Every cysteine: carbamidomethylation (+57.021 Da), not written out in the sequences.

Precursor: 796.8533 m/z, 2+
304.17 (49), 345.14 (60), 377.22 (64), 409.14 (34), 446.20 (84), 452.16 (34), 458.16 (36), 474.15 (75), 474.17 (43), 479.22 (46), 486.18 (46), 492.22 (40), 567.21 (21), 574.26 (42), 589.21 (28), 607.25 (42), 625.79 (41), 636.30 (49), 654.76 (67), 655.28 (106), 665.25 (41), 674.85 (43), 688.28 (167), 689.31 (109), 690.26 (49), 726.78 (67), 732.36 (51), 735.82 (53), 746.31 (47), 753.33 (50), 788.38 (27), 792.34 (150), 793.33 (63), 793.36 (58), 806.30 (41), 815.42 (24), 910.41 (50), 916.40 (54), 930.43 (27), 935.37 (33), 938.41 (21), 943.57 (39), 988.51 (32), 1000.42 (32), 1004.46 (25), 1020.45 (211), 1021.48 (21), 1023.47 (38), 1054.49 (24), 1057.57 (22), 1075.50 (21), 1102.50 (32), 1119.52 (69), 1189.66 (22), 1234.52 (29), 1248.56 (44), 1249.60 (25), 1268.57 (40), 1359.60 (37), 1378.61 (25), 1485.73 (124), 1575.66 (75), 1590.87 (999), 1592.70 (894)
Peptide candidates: {"SQEEVDIHYCQGK": "firm"}
Elemental formula: C66H101N19O25S | Cleavages seen: 9 of 12 | Source protein: von Willebrand factor (Vwf, Q8CIZ8) | Location: 2741-2753 | Species: Mus musculus | Order taken from the database: C10-K13
Assignments:
| m/z | ion |
|---|---|
| 492.22 | y4 |
| 655.28 | y5 +Y |
| 792.34 | y6 +H |
| 1020.45 | y8 +DI |
| 1119.52 | y9 +V |
| 1248.56 | y10 +E |
| 689.31 | y11^2 +E |
| 753.33 | y12^2 +Q |
| 345.14 | b3 +SQE |
| 688.28 | b6 +EVD |
| 938.41 | b8 +IH |
| 1102.50 | y9-17 |
| 1359.60 | y11-18 |
| 452.16 | int(YCQ) |

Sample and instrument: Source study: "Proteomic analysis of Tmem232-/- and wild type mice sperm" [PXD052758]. The biological source of the sample is Mus musculus. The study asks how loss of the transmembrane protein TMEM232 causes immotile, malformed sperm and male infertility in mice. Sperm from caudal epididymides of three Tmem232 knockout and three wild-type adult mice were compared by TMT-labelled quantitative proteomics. Conditions of this sample: material: sperm from caudal epididymis; time: 8 weeks old; multiplexed genotypes: Tmem232 knockout and wild type. Proteolysis was carried out with trypsin. The instrument was timsTOF Pro. These are deconvoluted peaks, so an ion of higher charge, the precursor included, can appear at its 1+ m/z.